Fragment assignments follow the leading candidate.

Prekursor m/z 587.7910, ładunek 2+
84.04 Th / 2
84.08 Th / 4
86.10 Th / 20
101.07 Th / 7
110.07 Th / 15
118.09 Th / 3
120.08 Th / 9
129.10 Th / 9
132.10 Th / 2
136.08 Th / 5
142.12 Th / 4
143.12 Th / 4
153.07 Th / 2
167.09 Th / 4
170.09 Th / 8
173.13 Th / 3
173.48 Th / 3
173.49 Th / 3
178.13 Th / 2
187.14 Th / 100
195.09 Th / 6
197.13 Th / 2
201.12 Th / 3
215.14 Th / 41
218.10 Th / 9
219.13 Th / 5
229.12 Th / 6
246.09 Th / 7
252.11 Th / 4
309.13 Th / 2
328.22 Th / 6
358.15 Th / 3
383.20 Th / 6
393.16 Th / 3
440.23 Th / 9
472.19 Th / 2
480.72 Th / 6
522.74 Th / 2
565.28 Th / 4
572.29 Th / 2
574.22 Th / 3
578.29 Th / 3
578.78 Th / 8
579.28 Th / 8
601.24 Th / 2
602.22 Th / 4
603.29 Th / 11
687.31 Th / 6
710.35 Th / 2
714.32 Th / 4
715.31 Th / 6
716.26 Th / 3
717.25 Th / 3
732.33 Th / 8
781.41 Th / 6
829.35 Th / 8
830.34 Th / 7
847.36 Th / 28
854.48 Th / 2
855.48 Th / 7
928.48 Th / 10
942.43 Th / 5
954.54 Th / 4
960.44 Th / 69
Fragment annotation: 132.10 y1; 383.20 y3; 440.23 y4; 603.29 y5; 732.33 y6; 847.36 y7; 960.44 y8; 480.72 y8 2+; 215.14 b2; 328.22 b3; 572.29 b5; 229.12 y2-NH3; 714.32 y6-H2O; 715.31 y6-NH3; 358.15 y6-NH3 2+; 829.35 y7-H2O; 830.34 y7-NH3; 942.43 y8-H2O; 197.13 b2-H2O; 187.14 a2; 578.78 precursor-H2O 2+; 579.28 precursor-NH3 2+; 167.09 GH-CO internal; 195.09 GH internal; 252.11 HN internal; 309.13 GHN internal; 472.19 YGHN internal; 84.04 immonium E-H2O; 86.10 immonium L/I; 110.07 immonium H; 136.08 immonium Y
ID: TILDEYGHNL, 99%
Modifications: none
Error: +0.7 ppm
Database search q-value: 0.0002
From protein: Neuralized-like protein 4 (NEURL4, Q96JN8)
Location: 620-629
Measured neutral mass: 1173.567 Da
Order not fixed by the main ion series: T1-I2, H8-N9

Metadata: organism=Homo sapiens. Sample conditions: run type: fraction series; strain: SK-N-MC expressing HLA-A*02:01; material: cells; health: Ewing sarcoma; treatment: interferon gamma; dose: 100 IU/mL; time: 24 h; extract: HLA class I peptides (bb7.2 immunoprecipitation); fraction: 1. The spectra come from peptides that were not subjected to protease digestion. Mass spectrometer: Orbitrap Fusion. Fragmentation method: HCD.